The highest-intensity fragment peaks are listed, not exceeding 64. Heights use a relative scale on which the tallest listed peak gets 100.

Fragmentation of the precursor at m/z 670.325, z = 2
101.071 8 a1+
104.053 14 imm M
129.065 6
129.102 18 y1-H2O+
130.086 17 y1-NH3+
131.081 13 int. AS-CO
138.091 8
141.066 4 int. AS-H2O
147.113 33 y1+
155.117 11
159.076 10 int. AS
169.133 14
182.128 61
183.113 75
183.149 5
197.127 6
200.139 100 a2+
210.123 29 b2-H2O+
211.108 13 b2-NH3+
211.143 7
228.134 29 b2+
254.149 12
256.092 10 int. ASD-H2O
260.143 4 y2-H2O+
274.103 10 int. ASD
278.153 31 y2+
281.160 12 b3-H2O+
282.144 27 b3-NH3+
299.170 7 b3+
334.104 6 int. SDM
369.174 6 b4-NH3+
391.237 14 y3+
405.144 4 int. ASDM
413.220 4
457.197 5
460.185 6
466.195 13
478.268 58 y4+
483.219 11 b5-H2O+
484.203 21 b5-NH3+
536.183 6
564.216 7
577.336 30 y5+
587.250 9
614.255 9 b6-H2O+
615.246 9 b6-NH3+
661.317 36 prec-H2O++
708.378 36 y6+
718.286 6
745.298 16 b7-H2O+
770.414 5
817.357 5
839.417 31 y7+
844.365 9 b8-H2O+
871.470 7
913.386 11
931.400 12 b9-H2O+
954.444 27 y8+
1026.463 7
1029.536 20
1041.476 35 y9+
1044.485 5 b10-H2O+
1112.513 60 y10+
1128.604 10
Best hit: QVASDMMVSLMK
ID confidence: confident, 99%
Chemical formula: C55H98N14O18S3
Calculated monoisotopic mass: 1338.6346 Da
Bond coverage: 10 of 11
Protein's organism: Homo sapiens
Neutral mass: 1338.635 Da

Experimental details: The sample was obtained from Homo sapiens. Conditions of this sample: material: ejaculated spermatozoa. Fragmentation mode: HCD.